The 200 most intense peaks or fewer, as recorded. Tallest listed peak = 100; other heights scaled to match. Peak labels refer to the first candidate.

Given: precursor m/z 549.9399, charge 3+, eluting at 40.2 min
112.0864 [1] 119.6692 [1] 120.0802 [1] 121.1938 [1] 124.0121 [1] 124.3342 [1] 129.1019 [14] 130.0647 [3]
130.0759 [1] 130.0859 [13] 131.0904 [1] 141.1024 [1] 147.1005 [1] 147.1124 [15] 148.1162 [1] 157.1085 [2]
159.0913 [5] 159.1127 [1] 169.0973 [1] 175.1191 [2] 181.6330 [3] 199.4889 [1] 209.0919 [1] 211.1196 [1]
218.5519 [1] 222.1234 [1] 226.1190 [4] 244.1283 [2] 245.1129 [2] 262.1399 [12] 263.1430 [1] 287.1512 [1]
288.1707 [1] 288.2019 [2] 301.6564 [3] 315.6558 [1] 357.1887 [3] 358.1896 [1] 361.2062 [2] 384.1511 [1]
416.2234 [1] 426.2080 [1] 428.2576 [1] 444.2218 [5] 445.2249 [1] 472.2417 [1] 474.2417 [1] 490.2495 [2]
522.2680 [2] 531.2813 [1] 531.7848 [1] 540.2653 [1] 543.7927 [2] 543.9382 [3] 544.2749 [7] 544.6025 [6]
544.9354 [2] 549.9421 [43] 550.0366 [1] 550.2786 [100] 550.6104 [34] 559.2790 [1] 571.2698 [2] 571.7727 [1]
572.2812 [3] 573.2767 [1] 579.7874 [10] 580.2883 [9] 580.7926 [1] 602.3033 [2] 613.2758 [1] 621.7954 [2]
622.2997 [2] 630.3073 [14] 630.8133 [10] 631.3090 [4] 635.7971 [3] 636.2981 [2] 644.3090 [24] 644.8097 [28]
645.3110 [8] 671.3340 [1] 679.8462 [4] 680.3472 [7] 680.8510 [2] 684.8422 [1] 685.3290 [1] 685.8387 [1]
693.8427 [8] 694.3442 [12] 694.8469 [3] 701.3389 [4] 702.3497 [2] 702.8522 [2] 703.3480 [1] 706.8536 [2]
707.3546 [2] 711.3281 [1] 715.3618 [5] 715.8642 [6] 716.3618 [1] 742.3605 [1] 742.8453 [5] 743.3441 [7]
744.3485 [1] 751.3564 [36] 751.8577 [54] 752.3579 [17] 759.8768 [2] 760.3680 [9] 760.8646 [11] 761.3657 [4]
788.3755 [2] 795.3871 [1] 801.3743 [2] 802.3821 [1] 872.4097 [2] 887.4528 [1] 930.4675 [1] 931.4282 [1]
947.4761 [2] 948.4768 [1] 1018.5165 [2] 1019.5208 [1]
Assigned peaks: y1 +K 147.1124; y2 +D 262.1399; y3 +V 361.2062; y4 +E 490.2495; y8 947.4761; y8++ 474.2417; y9 +A 1018.5165; b3 +RAE 357.1887; b4 +S 444.2218; b5 +W 630.3073; b5++ 315.6558; b6 +A 701.3389; b7 +S 788.3755; b8 +V 887.4528; b9++ +R 522.2680; b10++ +D 579.7874; b11++ +E 644.3090; b12++ +V 693.8427; b13++ +D 751.3564; y1-H2O 129.1019; y1-NH3 130.0859; y2-H2O 244.1283; y2-NH3 245.1129; y4-H2O 472.2417; y8-NH3 930.4675; b2-NH3 211.1196; b4-H2O 426.2080; b5-NH3 613.2758; b10-NH3++ 571.2698; b11-NH3++ 635.7971; b12-H2O++ 684.8422; b12-NH3++ 685.3290; b13-H2O++ 742.3605; b13-NH3++ 742.8453; a4 416.2234; a5 602.3033; p-H2O+++ 543.9382; p-NH3+++ 544.2749; p+++ 549.9421; Imm-R-NH3 112.0864; Imm-W 159.0913; y1-NH3 isotope 131.0904; y1 isotope 148.1162; y2 isotope 263.1430; b3 isotope 358.1896; b4 isotope 445.2249; b10-NH3++ isotope 571.7727; b10++ isotope 580.2883; b10++ 2nd isotope 580.7926; b5 isotope 631.3090; b11-NH3++ isotope 636.2981; b11++ isotope 644.8097; b11++ 2nd isotope 645.3110; b12++ isotope 694.3442; b12++ 2nd isotope 694.8469; b13-NH3++ isotope 743.3441; b13++ isotope 751.8577; b13++ 2nd isotope 752.3579; y8 isotope 948.4768; y9 isotope 1019.5208
Peptide call: RAESWASVRDEVDK
P(correct): 0.99
Other contenders: -
Theoretical neutral mass: 1646.8012 Da
Mass error: -2.0 ppm
Share of listed intensity explained: 60%
Order taken from the database: R1-E3

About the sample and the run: The sample under study is from Arabidopsis thaliana. Recorded for this sample: genotype: DCS3 overexpression (HA tag); treatment: immunoprecipitation bait DCS3 (HA tag). Cleaved with trypsin. Run on Orbitrap Fusion, fragmented with HCD.